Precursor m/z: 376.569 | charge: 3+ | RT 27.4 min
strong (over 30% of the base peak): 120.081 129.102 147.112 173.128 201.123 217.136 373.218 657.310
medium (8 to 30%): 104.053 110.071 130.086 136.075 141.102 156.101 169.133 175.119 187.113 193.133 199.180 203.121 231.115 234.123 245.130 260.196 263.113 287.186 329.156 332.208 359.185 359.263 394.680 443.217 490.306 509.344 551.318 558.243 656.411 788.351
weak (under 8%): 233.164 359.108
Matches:
1) KPAIVFVPTR (probable, 90%)
Elemental formula: C54H90N14O12; Calculated mass: 1126.6863 Da; Share of listed intensity explained: 20%; Bond coverage: 4 of 9; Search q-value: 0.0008; Order not fixed by the main ion series: K1-V5, P8-T9
Ions assigned:
120.081: imm(F)
175.119: y1
187.113: y3^2+
373.218: y3
509.344: b5
656.411: b6
Probably co-isolated: DIIMVDHMR (3+), giving y3 443.217, y4 558.243, y5 657.310, y6 788.351

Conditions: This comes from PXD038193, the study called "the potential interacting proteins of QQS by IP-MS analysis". The material is from Arabidopsis thaliana. The study looks for proteins that interact with QQS in Arabidopsis anthers at flower stages 12-15. Anthers from plants overexpressing tagged QQS (35S:QQS-Flag or 35S:QQS-GFP) and from wild type were immunoprecipitated with anti-FLAG or anti-GFP and analysed by MS. Wild type serves as the background control for each tag. Experimental condition: material: anthers; time: flower stage 12-15; genotype: QQS overexpression (35S:QQS-Flag); extract: anti-FLAG immunoprecipitation. Digestion: trypsin. Mass spectrometer: LTQ. Fragmentation method: HCD.